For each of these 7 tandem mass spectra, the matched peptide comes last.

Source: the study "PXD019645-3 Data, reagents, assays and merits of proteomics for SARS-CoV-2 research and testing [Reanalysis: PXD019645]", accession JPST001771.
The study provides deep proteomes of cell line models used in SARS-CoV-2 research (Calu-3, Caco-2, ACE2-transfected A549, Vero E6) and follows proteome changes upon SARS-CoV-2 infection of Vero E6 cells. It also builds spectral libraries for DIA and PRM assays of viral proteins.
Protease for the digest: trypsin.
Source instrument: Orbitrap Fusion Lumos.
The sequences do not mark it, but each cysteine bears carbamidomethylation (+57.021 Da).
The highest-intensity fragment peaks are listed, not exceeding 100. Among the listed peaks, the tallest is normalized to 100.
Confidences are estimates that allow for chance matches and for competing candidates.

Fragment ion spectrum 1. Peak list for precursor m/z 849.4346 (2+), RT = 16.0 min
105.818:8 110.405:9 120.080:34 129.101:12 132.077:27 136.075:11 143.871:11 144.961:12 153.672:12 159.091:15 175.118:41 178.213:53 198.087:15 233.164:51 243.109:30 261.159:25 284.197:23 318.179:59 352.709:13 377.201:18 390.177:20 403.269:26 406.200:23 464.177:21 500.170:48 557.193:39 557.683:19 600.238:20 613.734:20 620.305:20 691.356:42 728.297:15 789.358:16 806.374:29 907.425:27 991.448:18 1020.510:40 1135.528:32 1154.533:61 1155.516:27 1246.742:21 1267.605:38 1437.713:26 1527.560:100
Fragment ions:
mz,ion
120.08,Imm-F
129.10,y1-H2O
136.08,Imm-Y
233.16,a2
261.16,b2
284.20,int. LGL
318.18,b3
377.20,y3
991.45,y8
1154.53,y9
1267.61,y10
1437.71,y12
Best match: FLGLLYELEENTEK
Probability correct: 0.90

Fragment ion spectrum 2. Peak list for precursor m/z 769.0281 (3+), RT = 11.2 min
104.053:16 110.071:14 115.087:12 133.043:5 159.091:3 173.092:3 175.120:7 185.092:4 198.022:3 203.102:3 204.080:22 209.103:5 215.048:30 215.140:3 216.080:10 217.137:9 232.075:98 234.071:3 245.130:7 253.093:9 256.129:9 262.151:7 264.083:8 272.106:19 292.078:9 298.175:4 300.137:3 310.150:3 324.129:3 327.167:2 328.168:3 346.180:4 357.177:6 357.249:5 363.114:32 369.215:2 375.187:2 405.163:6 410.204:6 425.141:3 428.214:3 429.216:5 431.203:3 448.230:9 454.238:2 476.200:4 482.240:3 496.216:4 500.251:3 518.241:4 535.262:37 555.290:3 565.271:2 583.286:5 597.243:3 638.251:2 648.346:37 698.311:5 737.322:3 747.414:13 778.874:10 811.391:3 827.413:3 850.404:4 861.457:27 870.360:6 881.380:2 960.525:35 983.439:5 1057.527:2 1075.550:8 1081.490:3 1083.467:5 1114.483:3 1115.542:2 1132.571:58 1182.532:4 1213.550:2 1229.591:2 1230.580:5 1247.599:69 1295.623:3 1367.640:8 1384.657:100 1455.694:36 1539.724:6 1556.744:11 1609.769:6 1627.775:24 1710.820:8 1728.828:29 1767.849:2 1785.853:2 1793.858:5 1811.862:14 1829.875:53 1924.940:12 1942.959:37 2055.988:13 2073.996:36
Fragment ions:
mz,ion
104.05,Imm-M
110.07,Imm-H
133.04,Imm-C(cam)
159.09,Imm-W
173.09,int. TA
175.12,y1
185.09,int. TT-H2O
203.10,int. TT
204.08,a2
209.10,int. AH
215.14,int. LT
217.14,int. ML-CO
232.08,b2
245.13,int. ML
253.09,int. HD
262.15,y2
264.08,int. CM-CO
292.08,int. CM
310.15,int. TAH
324.13,int. AHD
328.17,int. MLT-H2O
346.18,int. MLT
363.11,b3
375.19,int. TTAT
405.16,int. CML
425.14,int. HDGD
428.21,int. DVNV
431.20,y3-NH3
448.23,y3
476.20,b4
535.26,y4
648.35,y5
747.41,y6
778.87,y14++
861.46,y7
960.53,y8
1075.55,y9
1115.54,y10-NH3
1132.57,y10
1229.59,y11-H2O
1230.58,y11-NH3
1247.60,y11
1367.64,y12-NH3
1384.66,y12
1455.69,y13
1539.72,y14-NH3
1556.74,y14
1609.77,y15-H2O
1627.78,y15
1710.82,y16-H2O
1728.83,y16
1811.86,y17-H2O
1829.88,y17
1924.94,y18-H2O
1942.96,y18
2055.99,y19-H2O
2074.00,y19
Best match: ACMLTTATAHDGDVNVISWSR
Probability correct: 0.99

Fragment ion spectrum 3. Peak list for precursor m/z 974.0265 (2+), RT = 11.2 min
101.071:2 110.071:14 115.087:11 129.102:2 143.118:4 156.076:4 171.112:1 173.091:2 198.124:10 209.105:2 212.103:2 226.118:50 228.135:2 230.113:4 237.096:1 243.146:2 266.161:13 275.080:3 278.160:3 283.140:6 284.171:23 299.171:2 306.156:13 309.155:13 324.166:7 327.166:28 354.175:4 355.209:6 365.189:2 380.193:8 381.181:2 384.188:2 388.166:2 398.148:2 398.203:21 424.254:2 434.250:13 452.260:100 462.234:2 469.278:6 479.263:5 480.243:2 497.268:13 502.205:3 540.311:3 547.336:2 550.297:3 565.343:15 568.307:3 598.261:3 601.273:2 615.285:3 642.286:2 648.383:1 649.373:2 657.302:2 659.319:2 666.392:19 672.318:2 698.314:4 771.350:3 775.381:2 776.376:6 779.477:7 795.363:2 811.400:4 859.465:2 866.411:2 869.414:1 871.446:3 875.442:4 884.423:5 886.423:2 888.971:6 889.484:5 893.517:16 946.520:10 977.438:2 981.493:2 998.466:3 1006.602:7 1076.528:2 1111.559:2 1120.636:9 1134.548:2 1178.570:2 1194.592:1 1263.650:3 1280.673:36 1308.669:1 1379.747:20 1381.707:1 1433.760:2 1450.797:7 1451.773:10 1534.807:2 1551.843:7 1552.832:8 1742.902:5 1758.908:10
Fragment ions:
mz,ion
101.07,Imm-Q
110.07,Imm-H
129.10,y1-H2O
143.12,a2
171.11,b2
173.09,int. TA
198.12,int. PQ-CO
209.11,int. AH
212.10,int. QT-H2O
226.12,int. PQ
228.14,int. NL
230.11,int. QT
266.16,y2-H2O
275.08,int. CN
284.17,y2
306.16,int. PAH
309.16,int. PQT-H2O
327.17,int. PQT
355.21,y3
388.17,int. CNL
398.20,int. PQTA
434.25,y4-H2O
452.26,y4
469.28,a5
479.26,b5-H2O
480.24,b5-NH3
497.27,b5
502.21,int. CNLN
540.31,a6
550.30,b6-H2O
565.34,y5
568.31,b6
648.38,y6-H2O
657.30,int. PQTAVC
666.39,y6
779.48,y7
888.97,y16++
893.52,y8
1006.60,y9
1120.64,y10
1263.65,b12-H2O
1280.67,y11
1379.75,y12
1433.76,y13-NH3
1534.81,y14-NH3
Best match: GLPQTAVCNLNITLPAHK
Probability correct: 0.99

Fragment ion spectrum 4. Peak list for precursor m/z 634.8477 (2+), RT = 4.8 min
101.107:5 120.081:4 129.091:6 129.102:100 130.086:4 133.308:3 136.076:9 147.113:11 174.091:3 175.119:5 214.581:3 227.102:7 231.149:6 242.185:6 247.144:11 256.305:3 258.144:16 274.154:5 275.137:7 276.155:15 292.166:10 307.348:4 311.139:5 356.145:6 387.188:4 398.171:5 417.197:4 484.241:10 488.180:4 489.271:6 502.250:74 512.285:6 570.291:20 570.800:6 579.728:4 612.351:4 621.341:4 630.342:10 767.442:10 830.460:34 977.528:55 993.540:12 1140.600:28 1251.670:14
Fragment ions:
mz,ion
101.11,a1
120.08,Imm-F
129.10,y1-H2O
130.09,y1-NH3
136.08,Imm-Y
147.11,y1
227.10,int. PE
242.19,int. LK
258.14,y2-H2O
274.15,b2-H2O
275.14,b2-NH3
276.16,y2
292.17,b2
311.14,int. YF
356.15,int. PEE
387.19,y3-H2O
398.17,int. YFS
484.24,y4-H2O
489.27,y8++
502.25,y4
570.80,y9++
621.34,b5-H2O
630.34,y5
767.44,b6
830.46,y7
977.53,y8
993.54,b8
1140.60,y9
Best match: KYFSLKPEEK
Probability correct: 0.99

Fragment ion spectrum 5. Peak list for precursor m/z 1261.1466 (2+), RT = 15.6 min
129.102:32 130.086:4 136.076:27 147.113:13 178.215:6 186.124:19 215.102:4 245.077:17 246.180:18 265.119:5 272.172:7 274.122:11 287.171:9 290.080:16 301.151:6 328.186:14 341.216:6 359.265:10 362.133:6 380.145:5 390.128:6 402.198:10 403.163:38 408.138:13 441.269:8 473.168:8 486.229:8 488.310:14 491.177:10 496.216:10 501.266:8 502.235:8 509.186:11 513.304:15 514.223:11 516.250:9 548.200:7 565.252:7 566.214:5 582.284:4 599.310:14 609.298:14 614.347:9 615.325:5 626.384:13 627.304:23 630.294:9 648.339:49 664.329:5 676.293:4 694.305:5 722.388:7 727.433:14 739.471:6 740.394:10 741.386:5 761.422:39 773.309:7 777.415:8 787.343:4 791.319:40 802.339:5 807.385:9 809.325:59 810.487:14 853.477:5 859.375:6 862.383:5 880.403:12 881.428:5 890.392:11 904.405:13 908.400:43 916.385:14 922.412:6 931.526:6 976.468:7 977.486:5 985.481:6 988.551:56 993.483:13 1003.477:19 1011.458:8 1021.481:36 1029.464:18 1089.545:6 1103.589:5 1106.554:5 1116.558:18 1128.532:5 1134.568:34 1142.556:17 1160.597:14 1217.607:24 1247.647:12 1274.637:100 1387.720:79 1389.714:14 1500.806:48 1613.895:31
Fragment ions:
mz,ion
129.10,y1-H2O
130.09,y1-NH3
136.08,Imm-Y
147.11,y1
186.12,int. GK
215.10,int. DV
245.08,b2
246.18,y2
265.12,int. YT
274.12,int. LC
287.17,int. TGK
290.08,int. CE
301.15,int. GKD
328.19,int. DVL
341.22,int. ILGG
359.27,y3
380.15,a3
390.13,b3-H2O
402.20,int. TGKD
403.16,int. LCE
408.14,b3
441.27,int. DVLI
488.31,y4
491.18,b4-H2O
502.24,int. CEIV
509.19,b4
516.25,int. ILCE
548.20,b5-H2O
566.21,b5
648.34,y5
676.29,b6-H2O
694.31,b6
761.42,y6
791.32,b7-H2O
809.33,b7
880.40,a8
890.39,b8-H2O
908.40,b8
931.53,y8
988.55,y9
993.48,a9
1003.48,b9-H2O
1021.48,b9
1103.59,y10
1116.56,b10-H2O
1134.57,b10
1160.60,y11
1217.61,y12
1247.65,b11
1274.64,y13
1387.72,y14
1500.81,y15
1613.90,y16
Best match: EDYTGKDVLILGGGDGGILCEIVK
Probability correct: 0.99

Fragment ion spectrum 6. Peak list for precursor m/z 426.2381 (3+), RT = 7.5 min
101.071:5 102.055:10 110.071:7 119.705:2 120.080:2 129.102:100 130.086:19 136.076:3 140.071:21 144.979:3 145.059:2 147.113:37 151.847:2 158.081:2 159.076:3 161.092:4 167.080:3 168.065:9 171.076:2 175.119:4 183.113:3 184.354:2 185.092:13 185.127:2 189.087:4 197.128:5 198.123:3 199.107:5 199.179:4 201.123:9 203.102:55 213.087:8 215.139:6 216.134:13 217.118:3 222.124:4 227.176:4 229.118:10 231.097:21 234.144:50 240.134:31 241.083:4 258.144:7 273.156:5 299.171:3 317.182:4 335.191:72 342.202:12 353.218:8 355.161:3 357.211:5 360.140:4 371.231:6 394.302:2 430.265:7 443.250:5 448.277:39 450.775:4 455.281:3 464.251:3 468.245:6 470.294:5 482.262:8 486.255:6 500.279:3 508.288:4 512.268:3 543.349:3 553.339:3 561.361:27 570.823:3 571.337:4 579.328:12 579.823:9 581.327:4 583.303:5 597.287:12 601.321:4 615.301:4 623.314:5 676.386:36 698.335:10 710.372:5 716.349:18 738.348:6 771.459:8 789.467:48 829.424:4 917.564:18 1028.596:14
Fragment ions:
mz,ion
102.06,Imm-E
129.10,y1-H2O
130.09,y1-NH3
147.11,y1
161.09,int. TS-CO
171.08,int. TS-H2O
189.09,int. TS
197.13,int. LT-H2O
199.18,int. LL-CO
201.12,int. LD-CO
203.10,a2
213.09,b2-H2O
215.14,int. LT
216.13,y2-H2O
217.12,y2-NH3
227.18,int. LL
229.12,int. LD
231.10,b2
234.14,y2
240.13,int. EK-H2O
258.14,int. EK
317.18,y3-H2O
335.19,y3
342.20,int. LDL
353.22,int. EKL-H2O
357.21,int. KLD
360.14,b3
371.23,int. EKL
430.27,y4-H2O
443.25,int. DLLT
448.28,y4
450.78,y8-NH3++
470.29,int. KLDL
486.26,int. EKLD
543.35,y5-H2O
561.36,y5
579.33,y10-H2O++
583.30,b5-H2O
601.32,b5
676.39,y6
698.34,b6-H2O
716.35,b6
771.46,y7-H2O
789.47,y7
829.42,b7
917.56,y8
1028.60,y9-H2O
Best match: TEEKLDLLTSK
Probability correct: 0.99

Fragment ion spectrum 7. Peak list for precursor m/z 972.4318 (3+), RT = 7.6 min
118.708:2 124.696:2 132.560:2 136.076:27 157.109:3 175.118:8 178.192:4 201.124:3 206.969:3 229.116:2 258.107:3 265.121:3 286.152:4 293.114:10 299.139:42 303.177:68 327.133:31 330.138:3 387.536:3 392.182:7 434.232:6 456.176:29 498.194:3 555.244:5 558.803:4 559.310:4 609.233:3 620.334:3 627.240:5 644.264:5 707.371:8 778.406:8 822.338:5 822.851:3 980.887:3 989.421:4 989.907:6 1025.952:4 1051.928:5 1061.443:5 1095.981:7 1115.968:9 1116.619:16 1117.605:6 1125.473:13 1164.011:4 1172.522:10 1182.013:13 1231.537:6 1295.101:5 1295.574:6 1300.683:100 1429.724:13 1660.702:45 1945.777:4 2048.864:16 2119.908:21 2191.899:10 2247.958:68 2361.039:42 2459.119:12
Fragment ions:
mz,ion
136.08,Imm-Y
157.11,y1-H2O
175.12,y1
201.12,int. EV-CO
229.12,int. EV
265.12,y4-H2O++
286.15,y2-NH3
293.11,int. YE
299.14,a2
303.18,y2
327.13,b2
330.14,y5-NH3++
392.18,int. YEV
456.18,b3
555.24,b4
822.34,y13-NH3++
989.42,y16++
1095.98,y19++
1115.97,y20-NH3++
1172.52,y21-NH3++
1660.70,y13
2048.86,y17
2119.91,y18
2247.96,y20
2361.04,y21
Best match: YYEVLGAAATTDYNNNHEGREEDQR
Probability correct: 0.90
Another precursor seems to contribute: ANNSQEPSPQLASSVASTR/2 at m/z 972.47, with y4 434.23, y6 620.33, b6 644.26, y7 707.37, y8 778.41, y13 1300.68, y14 1429.72